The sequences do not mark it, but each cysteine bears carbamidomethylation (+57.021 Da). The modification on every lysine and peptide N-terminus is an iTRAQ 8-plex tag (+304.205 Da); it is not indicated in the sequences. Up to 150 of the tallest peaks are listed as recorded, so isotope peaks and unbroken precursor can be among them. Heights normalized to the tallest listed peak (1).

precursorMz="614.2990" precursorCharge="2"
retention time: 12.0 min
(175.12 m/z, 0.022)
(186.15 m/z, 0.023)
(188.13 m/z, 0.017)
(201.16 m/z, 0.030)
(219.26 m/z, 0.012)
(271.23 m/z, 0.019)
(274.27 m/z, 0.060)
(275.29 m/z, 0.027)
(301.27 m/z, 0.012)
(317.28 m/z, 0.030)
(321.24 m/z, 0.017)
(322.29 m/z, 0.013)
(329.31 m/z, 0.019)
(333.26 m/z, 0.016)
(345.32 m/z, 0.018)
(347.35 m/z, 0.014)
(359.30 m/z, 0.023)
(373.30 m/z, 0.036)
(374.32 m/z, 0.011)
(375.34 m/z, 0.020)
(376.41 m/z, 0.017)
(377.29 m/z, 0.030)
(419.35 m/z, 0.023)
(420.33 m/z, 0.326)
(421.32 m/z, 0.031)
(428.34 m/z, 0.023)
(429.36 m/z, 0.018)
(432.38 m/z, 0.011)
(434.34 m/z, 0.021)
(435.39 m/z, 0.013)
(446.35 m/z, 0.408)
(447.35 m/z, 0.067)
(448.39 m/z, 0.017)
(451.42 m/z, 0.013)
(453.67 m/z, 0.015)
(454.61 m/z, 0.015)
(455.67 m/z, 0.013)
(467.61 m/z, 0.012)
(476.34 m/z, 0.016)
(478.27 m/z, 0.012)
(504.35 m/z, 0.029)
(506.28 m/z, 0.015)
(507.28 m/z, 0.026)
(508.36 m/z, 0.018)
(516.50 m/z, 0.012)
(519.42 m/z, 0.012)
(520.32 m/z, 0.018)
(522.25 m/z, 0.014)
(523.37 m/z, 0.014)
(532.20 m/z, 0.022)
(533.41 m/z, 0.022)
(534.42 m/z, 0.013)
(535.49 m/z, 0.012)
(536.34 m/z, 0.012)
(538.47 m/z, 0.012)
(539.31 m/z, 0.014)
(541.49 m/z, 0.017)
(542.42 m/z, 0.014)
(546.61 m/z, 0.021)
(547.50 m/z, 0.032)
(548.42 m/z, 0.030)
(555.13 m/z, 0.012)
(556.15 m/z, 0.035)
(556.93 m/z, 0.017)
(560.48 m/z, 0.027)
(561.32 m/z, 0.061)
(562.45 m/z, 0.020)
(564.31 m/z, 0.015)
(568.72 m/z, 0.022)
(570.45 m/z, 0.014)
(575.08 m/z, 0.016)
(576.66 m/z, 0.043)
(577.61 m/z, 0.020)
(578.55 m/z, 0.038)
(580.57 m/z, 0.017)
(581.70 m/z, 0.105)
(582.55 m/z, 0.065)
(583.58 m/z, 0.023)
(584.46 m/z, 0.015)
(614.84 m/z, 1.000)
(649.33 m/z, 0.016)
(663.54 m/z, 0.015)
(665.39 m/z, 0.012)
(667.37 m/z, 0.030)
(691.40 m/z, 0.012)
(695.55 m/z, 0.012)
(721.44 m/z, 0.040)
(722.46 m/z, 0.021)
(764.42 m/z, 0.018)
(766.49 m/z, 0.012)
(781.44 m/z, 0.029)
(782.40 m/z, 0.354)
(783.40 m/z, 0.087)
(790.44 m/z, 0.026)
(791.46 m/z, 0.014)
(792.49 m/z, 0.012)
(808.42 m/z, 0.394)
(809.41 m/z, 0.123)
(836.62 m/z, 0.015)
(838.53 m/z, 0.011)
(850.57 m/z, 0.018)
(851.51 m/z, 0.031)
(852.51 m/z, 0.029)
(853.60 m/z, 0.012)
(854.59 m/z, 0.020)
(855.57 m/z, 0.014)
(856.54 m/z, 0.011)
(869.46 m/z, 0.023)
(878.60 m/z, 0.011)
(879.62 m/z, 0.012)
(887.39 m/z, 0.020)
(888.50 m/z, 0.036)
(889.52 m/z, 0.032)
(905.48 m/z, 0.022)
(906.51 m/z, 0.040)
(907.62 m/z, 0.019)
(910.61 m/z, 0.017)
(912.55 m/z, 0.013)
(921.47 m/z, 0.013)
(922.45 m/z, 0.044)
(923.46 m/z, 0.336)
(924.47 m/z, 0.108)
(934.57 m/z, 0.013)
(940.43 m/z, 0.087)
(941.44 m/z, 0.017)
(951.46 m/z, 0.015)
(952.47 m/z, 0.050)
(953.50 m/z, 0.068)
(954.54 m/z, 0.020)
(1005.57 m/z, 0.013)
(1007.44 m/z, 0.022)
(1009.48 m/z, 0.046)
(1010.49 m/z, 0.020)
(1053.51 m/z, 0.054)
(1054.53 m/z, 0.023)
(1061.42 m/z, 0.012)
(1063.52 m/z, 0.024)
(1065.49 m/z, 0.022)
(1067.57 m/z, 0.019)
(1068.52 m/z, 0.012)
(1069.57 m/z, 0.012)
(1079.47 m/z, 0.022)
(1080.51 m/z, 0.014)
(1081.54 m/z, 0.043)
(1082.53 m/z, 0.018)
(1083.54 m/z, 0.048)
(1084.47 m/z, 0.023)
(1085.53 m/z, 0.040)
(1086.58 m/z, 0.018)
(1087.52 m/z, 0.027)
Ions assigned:
| m/z | ion |
|---|---|
| 446.35 | y(4) |
| 808.42 | y(7) |
| 782.40 | b(4) |
| 420.33 | b(1) |
| 809.41 | y(7) isotope |
| 783.40 | b(4) isotope |
| 940.43 | b(6) |
| 447.35 | y(4) isotope |
| 561.32 | y(5) |
| 1053.51 | b(7) |
| 922.45 | b(6)-H2O |
| 721.44 | y(6) |
| 421.32 | b(1) isotope |
| 667.37 | b(3) |
| 507.28 | b(2) |
| 790.44 | y(7)-H2O |
| 428.34 | y(4)-H2O |
| 359.30 | y(3) |
| 1054.53 | b(7) isotope |
| 869.46 | b(5) |
| 175.12 | y(1) |
| 722.46 | y(6) isotope |
| 562.45 | y(5) isotope |
| 764.42 | b(4)-H2O |
| 941.44 | b(6) isotope |
| 649.33 | b(3)-H2O |
| 791.46 | y(7)-H2O isotope |
First choice: DSCDSALR (prob. 0.99)
Modified residues: only the fixed ones; Precursor error: -2.7 ppm; Intensity explained: 37%; Bond coverage: 7 of 7; Precursor neutral mass: 1226.583 Da; Residues whose order the peaks leave open: none

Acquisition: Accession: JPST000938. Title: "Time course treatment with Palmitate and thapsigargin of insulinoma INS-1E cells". This sample is of Rattus rattus origin. The peptides come from proteins digested with trypsin. Instrument and fragmentation method: LTQ Orbitrap Velos, CID. Fragment masses are of low resolution, good to about 0.5 m/z.